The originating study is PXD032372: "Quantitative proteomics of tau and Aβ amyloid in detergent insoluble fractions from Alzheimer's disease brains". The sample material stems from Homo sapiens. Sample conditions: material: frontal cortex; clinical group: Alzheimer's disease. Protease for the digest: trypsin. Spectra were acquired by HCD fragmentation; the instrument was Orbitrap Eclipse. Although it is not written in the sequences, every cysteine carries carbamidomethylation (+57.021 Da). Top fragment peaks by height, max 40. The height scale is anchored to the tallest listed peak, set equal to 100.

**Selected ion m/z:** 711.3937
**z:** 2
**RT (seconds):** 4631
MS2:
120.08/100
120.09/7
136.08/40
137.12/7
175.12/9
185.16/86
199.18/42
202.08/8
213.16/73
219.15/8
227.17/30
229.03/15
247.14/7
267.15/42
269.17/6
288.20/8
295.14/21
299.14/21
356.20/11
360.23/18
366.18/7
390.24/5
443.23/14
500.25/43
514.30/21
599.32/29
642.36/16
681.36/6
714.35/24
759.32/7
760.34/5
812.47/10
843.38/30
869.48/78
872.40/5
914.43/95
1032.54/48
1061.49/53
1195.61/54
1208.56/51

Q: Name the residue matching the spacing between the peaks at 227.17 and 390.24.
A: The separation is 163.07, consistent with tyrosine (Y) at residue mass 163.06.

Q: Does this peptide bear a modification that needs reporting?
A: No modifications to list.

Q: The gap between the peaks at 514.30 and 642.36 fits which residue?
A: Gap of 128.06 observed, consistent with residue mass 128.06 for glutamine (Q).

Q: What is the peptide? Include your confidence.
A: LIYYGGIQPEIR, 0.99

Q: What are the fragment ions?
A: 175.12 [y1 +R], 288.20 [y2 +I], 514.30 [y4 +PE], 642.36 [y5 +Q], 812.47 [y7 +GI], 869.48 [y8 +G], 1032.54 [y9 +Y], 1195.61 [y10 +Y], 227.17 [b2 +LI], 390.24 [b3 +Y], 199.18 [a2], 136.08 [imm(Y)]

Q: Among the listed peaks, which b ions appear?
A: b2 and b3.

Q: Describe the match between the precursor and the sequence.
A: The error is +1.0 ppm, given a calculated m/z of 711.3930.

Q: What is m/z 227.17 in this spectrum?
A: The annotation at m/z 227.17 is b2, which stands for the first 2 residues (LI), charge 1+.

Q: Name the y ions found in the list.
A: y1, y2, y4, y5, y7, y8, y9 and y10.